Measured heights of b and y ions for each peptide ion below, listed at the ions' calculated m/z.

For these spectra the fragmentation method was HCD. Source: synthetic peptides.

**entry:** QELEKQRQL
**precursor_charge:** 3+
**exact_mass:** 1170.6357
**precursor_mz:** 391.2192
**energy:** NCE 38
Mass         rel. int.    assignment
--------------------------------------
544.320      100.0        y4
672.415      52.0         y5
416.262      46.0         y3
801.458      31.0         y6
336.711      15.0         y5++
132.102      14.0         y1
456.749      11.0         b7++
401.233      8.0          y6++
260.160      5.0          y2
258.108      3.0          b2
457.775      3.0          y7++
520.778      3.0          b8++
371.193      2.0          b3
914.542      2.0          y7
628.330      1.0          b5
//

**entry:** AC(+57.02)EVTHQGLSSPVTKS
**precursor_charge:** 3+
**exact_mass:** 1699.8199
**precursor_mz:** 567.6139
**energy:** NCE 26
Mass         rel. int.    assignment
--------------------------------------
735.383      100.0        y14++
705.378      86.0         y7
531.314      59.0         y5
618.346      49.0         y6
232.075      46.0         b2
335.193      44.0         y3
234.145      43.0         y2
875.483      38.0         y9
670.862      29.0         y13++
621.328      19.0         y12++
361.118      12.0         b3
570.804      10.0         y11++
815.399      10.0         y15++
266.160      9.0          y5++
818.462      8.0          y8
106.050      7.0          y1
442.190      6.0          b8++
498.732      6.0          b9++
502.275      6.0          y10++
434.261      5.0          y4
353.193      3.0          y7++
413.679      3.0          b7++
542.248      3.0          b10++
634.290      3.0          b12++
1003.542     3.0          y10
309.676      2.0          y6++
409.735      2.0          y8++
460.186      2.0          b4
585.764      2.0          b11++
683.825      2.0          b13++
698.293      2.0          b6
734.348      2.0          b14++
798.396      2.0          b15++
996.457      2.0          b9
1170.521     2.0          b11
//

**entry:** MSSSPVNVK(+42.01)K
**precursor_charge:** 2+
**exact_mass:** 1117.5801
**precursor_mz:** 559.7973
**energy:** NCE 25
Mass         rel. int.    assignment
--------------------------------------
726.451      100.0        y6
900.515      77.0         y8
987.547      49.0         y9
219.080      43.0         b2
363.729      33.0         y6++
813.483      30.0         y7
147.113      15.0         y1
530.330      11.0         y4
393.144      10.0         b4
317.218      9.0          y2
407.245      8.0          y7++
494.277      8.0          y9++
629.398      7.0          y5
450.761      6.0          y8++
416.287      5.0          y3
972.482      4.0          b9
306.112      2.0          b3
802.376      2.0          b8
//

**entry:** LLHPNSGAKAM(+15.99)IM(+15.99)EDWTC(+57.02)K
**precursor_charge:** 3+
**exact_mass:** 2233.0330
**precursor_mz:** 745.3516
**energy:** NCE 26
Mass         rel. int.    assignment
--------------------------------------
935.910      100.0        y16++
364.234      78.1         b3
307.143      9.4          y2
594.270      9.4          y4
887.384      9.4          y15++
147.113      6.2          y1
408.191      6.2          y3
820.892      6.2          b15++
838.340      3.1          y6
964.456      3.1          b17++
985.375      3.1          y7
1004.440     3.1          y17++
//

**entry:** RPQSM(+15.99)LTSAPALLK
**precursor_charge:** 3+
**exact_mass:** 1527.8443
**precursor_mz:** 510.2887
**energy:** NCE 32
Mass         rel. int.    assignment
--------------------------------------
699.440      100.0        y7
616.287      98.0         b5
541.371      91.0         y5
800.488      45.0         y8
415.713      39.0         b7++
729.371      35.0         b6
612.408      31.0         y6
271.189      26.0         y5++
469.252      25.0         b4
308.647      19.0         b5++
147.113      18.0         y1
260.197      18.0         y2
382.220      18.0         b3
254.161      16.0         b2
373.281      10.0         y3
365.189      9.0          b6++
913.572      9.0          y9
444.318      7.0          y4
830.419      6.0          b7
917.451      4.0          b8
187.144      3.0          y3++
235.130      3.0          b4++
306.708      3.0          y6++
459.229      3.0          b8++
988.488      3.0          b9
400.747      2.0          y8++
494.748      1.0          b9++
//

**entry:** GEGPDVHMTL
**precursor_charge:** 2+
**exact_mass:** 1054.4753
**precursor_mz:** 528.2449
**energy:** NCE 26
Mass         rel. int.    assignment
--------------------------------------
435.213      100.0        y8++
869.419      88.0         y8
187.071      57.0         b2
812.397      31.0         y7
406.702      30.0         y7++
132.102      24.0         y1
501.249      22.0         y4
233.150      18.0         y2
244.093      14.0         b3
600.317      12.0         y5
715.344      10.0         y6
924.388      10.0         b9
462.698      8.0          b9++
823.340      7.0          b8
341.146      6.0          b4
//

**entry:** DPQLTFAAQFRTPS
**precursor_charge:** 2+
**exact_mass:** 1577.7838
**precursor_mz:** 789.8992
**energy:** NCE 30
Mass         rel. int.    assignment
--------------------------------------
1125.569     100.0        y10
341.146      71.0         b3
454.230      58.0         b4
1238.653     30.0         y11
304.150      18.0         y3
213.087      11.0         b2
1275.648     7.0          b11
1366.711     6.0          y12
732.386      4.0          y13++
1024.521     3.0          y9
806.416      2.0          y7
877.453      2.0          y8
460.251      1.0          y4
607.320      1.0          y5
//

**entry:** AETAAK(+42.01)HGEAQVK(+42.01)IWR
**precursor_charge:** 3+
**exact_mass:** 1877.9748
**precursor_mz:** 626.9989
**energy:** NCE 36
Mass         rel. int.    assignment
--------------------------------------
1128.616     100.0        y9
201.087      63.0         b2
644.388      62.0         y4
633.341      58.0         y10++
1265.675     53.0         y10
743.456      51.0         y5
175.119      41.0         y1
839.955      38.0         y14++
361.198      36.0         y2
942.552      32.0         y7
474.282      31.0         y3
871.515      21.0         y6
1071.595     21.0         y8
808.395      18.0         b8
753.912      11.0         y12++
372.232      8.0          y5++
718.394      8.0          y11++
1136.533     8.0          b11
302.135      6.0          b3
789.431      6.0          y13++
//

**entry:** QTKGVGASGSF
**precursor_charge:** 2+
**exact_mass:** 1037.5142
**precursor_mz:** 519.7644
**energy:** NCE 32
Mass         rel. int.    assignment
--------------------------------------
166.086      100.0        y1
253.118      46.0         y2
786.410      10.0         b9
809.415      8.0          y9
873.442      8.0          b10
310.140      6.0          y3
514.298      6.0          b5
642.357      5.0          b7
230.114      4.0          b2
397.172      4.0          y4
405.211      4.0          y9++
437.225      4.0          b10++
729.389      4.0          b8
910.463      4.0          y10
365.198      3.0          b8++
393.709      3.0          b9++
525.230      3.0          y6
415.230      2.0          b4
//

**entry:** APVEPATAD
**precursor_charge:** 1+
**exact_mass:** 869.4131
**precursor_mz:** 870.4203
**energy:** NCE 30
Mass         rel. int.    assignment
--------------------------------------
474.219      100.0        y5
397.208      36.0         b4
169.097      15.0         b2
565.298      12.0         b6
268.166      11.0         b3
306.130      11.0         y3
666.346      10.0         b7
737.383      8.0          b8
494.261      7.0          b5
603.262      7.0          y6
377.167      4.0          y4
799.383      4.0          y8
205.082      2.0          y2
//